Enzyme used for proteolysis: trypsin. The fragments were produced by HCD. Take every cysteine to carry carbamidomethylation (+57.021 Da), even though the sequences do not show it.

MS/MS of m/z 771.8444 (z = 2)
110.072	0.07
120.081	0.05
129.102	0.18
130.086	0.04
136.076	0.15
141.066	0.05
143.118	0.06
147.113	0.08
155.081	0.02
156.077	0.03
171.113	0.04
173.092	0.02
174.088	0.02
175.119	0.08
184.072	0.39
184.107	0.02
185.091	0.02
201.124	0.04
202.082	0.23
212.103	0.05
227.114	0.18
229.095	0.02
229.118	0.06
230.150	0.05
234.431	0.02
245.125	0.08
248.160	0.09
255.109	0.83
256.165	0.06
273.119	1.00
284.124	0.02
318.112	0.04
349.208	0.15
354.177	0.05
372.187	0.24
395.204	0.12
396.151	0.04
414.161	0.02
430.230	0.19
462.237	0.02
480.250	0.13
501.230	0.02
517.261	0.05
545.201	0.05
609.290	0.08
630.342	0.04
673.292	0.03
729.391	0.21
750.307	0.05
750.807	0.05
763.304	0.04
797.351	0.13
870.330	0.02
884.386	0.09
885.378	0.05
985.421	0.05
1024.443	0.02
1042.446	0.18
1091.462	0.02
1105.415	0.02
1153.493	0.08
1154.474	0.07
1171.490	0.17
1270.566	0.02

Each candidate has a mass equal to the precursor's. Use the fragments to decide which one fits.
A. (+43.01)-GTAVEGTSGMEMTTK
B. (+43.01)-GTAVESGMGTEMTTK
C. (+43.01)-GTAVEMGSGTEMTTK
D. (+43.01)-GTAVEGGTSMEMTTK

(+43.01)-GTAVEGTSGMEMTTK, candidate A. Count the b and y ions that match: 15 for A, 12 for B, 12 for C and 13 for D.

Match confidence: confident
Annotation: 273.119 b(3), 255.109 b(3)-H2O, 184.072 b(2)-H2O, 372.187 b(4), 202.082 b(2), 129.102 y(1)-H2O, 1042.446 y(10), 1171.490 y(11), 349.208 y(3), 480.250 y(4), 797.351 y(7), 884.386 y(8), 248.160 y(2), 147.113 y(1), 609.290 y(5), 245.125 a(3), 1153.493 y(11)-H2O, 1154.474 y(11)-NH3, 229.118 int(VE), 143.118 int(AV-CO), 230.150 y(2)-H2O, 985.421 y(9), 354.177 b(4)-H2O, 171.113 int(AV), 201.124 int(VE-CO), 130.086 y(1)-NH3, 318.112 int(GME), 155.081 int(TA-H2O), 501.230 b(5), 1024.443 y(10)-H2O, 174.088 a(2), 1270.566 y(12), 462.237 y(4)-H2O, 173.092 int(TA)